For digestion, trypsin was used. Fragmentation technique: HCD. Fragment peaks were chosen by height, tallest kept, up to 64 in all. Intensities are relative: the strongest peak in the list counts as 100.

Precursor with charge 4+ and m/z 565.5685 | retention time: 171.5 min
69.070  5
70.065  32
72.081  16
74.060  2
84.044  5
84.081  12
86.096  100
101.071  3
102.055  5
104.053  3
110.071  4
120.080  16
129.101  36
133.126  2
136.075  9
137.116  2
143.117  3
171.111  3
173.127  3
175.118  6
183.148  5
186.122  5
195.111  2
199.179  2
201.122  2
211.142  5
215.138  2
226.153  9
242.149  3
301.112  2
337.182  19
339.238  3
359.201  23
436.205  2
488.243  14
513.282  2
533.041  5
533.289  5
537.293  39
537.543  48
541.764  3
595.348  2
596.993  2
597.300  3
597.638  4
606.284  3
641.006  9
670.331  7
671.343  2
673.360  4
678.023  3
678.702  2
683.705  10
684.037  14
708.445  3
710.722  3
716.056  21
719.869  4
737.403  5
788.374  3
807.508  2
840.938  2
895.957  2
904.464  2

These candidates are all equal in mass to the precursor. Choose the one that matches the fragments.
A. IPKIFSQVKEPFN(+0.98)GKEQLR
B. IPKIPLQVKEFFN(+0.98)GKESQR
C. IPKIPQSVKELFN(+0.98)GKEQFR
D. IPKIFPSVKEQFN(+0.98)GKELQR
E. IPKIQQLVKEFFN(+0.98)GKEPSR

E
Matched ions (b and y): 7 for A, 7 for B, 7 for C, 7 for D and 15 for E.

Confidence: 99%
Assigned peaks: P immonium 70.07; V immonium 72.08; E-H2O immonium 84.04; K-NH3 immonium 84.08; L/I immonium 86.10; Q immonium 101.07; E immonium 102.06; F immonium 120.08; y1 175.12; a2 183.15; internal GK 186.12; b2 211.14; internal PK 226.15; internal IQ 242.15; y6 2+ 337.18; b3 339.24; y3 359.20; y4 488.24; y18 4+ 537.29; y18 4+ 13C 537.54; y9 2+ 541.76; internal PKIQQ 595.35; y10 2+ 606.28; y16 3+ 641.01; y11 2+ 670.33; y6 673.36; y17 3+ 683.71; y17 3+ 13C 684.04; y18 3+ 716.06; y12 2+ 719.87; y15-NH3 2+ 895.96; y15 2+ 904.46